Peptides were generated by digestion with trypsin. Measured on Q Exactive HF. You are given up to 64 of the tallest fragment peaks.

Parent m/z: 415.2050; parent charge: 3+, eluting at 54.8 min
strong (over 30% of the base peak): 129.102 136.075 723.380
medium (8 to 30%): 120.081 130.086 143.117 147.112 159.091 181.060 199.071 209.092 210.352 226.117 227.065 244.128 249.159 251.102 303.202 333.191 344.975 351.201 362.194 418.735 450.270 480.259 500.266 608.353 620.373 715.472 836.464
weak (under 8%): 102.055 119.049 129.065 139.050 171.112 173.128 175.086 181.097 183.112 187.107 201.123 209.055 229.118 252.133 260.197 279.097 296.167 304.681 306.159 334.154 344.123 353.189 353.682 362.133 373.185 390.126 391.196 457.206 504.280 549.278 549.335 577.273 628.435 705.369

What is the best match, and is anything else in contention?
EDYIDKFWK
Estimated probability: 0.99

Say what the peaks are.
a1 102.06
immonium F 120.08
y1-H2O 129.10
y1-NH3 130.09
immonium Y 136.08
y1 147.11
immonium W 159.09
int(ID-CO) 201.12
b2-H2O 227.07
int(ID) 229.12
int(DK) 244.13
int(DY-CO) 251.10
int(DY) 279.10
y4-NH3^2+ 296.17
y4^2+ 304.68
int(FW-CO) 306.16
y2 333.19
int(FW) 334.15
y5-H2O^2+ 353.19
y5-NH3^2+ 353.68
y5^2+ 362.19
b3-H2O 390.13
int(DKF) 391.20
y6^2+ 418.74
y3 480.26
y7^2+ 500.27
int(IDKF) 504.28
int(DKFW) 577.27
y4 608.35
y5-H2O 705.37
y5 723.38
y6 836.46

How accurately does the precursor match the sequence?
m/z calculated: 415.2046. Resulting error: +0.9 ppm.

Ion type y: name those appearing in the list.
y1, y2, y3, y4, y5, y6 and y7.